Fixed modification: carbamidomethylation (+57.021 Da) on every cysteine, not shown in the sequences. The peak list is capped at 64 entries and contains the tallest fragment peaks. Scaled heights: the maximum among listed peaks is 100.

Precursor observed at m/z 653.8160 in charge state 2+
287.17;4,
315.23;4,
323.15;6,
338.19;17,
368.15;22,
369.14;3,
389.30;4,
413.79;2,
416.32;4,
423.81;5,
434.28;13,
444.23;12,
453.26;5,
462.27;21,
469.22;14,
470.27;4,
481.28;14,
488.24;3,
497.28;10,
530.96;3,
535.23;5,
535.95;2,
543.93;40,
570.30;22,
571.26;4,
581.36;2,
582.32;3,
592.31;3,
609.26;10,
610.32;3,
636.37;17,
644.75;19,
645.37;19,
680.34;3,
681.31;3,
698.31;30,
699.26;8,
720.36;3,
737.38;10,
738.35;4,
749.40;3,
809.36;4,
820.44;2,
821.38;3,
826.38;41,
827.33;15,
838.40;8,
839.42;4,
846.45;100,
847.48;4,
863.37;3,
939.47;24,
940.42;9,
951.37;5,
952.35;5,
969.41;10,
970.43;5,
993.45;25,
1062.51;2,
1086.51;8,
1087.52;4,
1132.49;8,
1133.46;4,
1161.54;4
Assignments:
- y2 +YR, 338.19
- y3 +M, 469.22
- y4 +T, 570.30
- y5 +Q, 698.31
- y6 +Q, 826.38
- y6(2+), 413.79
- y7 +L, 939.47
- y8 +F, 1086.51
- y8(2+), 543.93
- b3 +GYF, 368.15
- b4 +L, 481.28
- b5 +Q, 609.26
- b6 +Q, 737.38
- b7 +T, 838.40
- b8 +M, 969.41
- b9 +Y, 1132.49
- y5-18, 680.34
- y6-17, 809.36
- b5-17, 592.31
- b6-17, 720.36
- b7-18, 820.44
- b7-17, 821.38
- b8-18, 951.37
- a4, 453.26
- precursor-18(2+), 644.75
- b3 13C, 369.14
- y4 13C, 571.26
- b5 13C, 610.32
- y5 13C, 699.26
- b6 13C, 738.35
- y6 13C, 827.33
- b7 13C, 839.42
- y7 13C, 940.42
- b8 13C, 970.43
- y8 13C, 1087.52
- b9 13C, 1133.46
Call: GYFLQQTMYR (0.99)
Error: -0.1 ppm
Source protein: Lactoylglutathione lyase (KP509_01G022700, A0A8T2VIW8)
Position in protein: 79-88
Organism: Ceratopteris richardii

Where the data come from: The sample was sourced from Ceratopteris richardii. Sample conditions: run type: fraction series; material: frond extract; extract: native extract, size exclusion chromatography. Digestion enzyme: trypsin. Acquisition instrument: Orbitrap Fusion. Fragment tolerance: 0.5 m/z.